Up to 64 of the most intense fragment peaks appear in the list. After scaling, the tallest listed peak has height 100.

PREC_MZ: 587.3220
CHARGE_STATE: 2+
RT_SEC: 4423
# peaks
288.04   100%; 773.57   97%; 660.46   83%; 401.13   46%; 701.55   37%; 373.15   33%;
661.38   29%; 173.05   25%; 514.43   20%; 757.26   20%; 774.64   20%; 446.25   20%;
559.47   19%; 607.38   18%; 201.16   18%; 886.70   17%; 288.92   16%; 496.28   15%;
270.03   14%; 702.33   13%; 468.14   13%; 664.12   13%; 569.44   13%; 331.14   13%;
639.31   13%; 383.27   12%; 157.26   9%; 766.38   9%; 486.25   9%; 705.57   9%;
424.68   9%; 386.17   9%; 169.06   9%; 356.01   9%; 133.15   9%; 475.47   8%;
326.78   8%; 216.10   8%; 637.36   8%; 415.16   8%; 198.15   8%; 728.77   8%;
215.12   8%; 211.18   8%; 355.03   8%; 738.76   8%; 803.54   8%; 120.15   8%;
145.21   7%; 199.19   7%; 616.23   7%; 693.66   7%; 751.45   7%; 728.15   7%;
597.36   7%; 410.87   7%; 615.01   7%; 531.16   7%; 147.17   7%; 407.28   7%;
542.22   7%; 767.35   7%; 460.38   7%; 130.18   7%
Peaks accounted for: y1 at 147.17; y3 at 331.14; y4 at 446.25; y5 at 559.47; y6 at 660.46; y7 at 773.57; y8 at 886.70; b2 at 173.05; b3 at 288.04; b4 at 401.13; b5 at 514.43; y1-NH3 at 130.18; b3-H2O at 270.03; b4-H2O at 383.27; b5-H2O at 496.28; b6-H2O at 597.36; a2 at 145.21; a4 at 373.15; y6 isotope at 661.38; y7 isotope at 774.64
Putative peptide: DGDIITLDAIK
ID confidence: very high, 99%
Alternatives: none
Modified residues: none
Formula: C51H88N12O19
Calculated mass: 1172.6289 Da
Mass error: +0.5 ppm
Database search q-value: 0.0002
Protein's organism: Methylorubrum extorquens
Neutral mass: 1172.629 Da
Order not fixed by the main ion series: D1-G2, A9-I10

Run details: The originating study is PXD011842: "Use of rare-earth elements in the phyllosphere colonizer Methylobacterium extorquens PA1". Organism of origin: Methylorubrum extorquens PA1. Experimental condition: strain: PA1; material: bacterial cells. Cleaved with trypsin. Instrument and fragmentation method: Orbitrap Fusion, HCD. Low-resolution MS/MS; allow 0.5 m/z on fragment masses.